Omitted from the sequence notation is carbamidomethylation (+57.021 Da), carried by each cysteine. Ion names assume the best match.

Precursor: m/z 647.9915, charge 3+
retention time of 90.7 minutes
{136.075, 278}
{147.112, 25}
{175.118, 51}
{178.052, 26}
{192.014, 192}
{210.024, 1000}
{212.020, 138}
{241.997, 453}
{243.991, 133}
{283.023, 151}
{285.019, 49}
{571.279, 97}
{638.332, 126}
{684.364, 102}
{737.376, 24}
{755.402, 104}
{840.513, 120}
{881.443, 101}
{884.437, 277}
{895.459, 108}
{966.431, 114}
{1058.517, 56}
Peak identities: {"136.075": "immonium Y", "147.112": "y1", "571.279": "b5", "638.332": "y5", "684.364": "b6", "755.402": "b7", "884.437": "b8", "895.459": "y8", "1058.517": "y9"}
Rank 1: RVEADLAEYGTVEQHPK (prob. 90%)
Modifications: none
Molecular formula: C84H132N24O29
Matched intensity: 31%
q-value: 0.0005
Species: Pseudomonas putida
Order taken from the database: R1-D5, G10-V12, E13-P16

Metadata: The sample analysed here came from Pseudomonas putida KT2440. The study asks how loss of the tRNA pseudouridine synthases TruA or RluA changes the proteome of Pseudomonas putida, in relation to an elevated mutation frequency. Wild-type, truA deletion and rluA deletion strains were grown in three independent cultures each to mid-log phase and compared by label-free whole-cell proteomics. Sample conditions: strain: PaW85 (KT2440 isogenic); material: whole cells; genotype: wild type; medium: M9 glucose + casamino acids; time: mid-log phase. Proteins were digested with trypsin. MS/MS acquired on LTQ Orbitrap XL.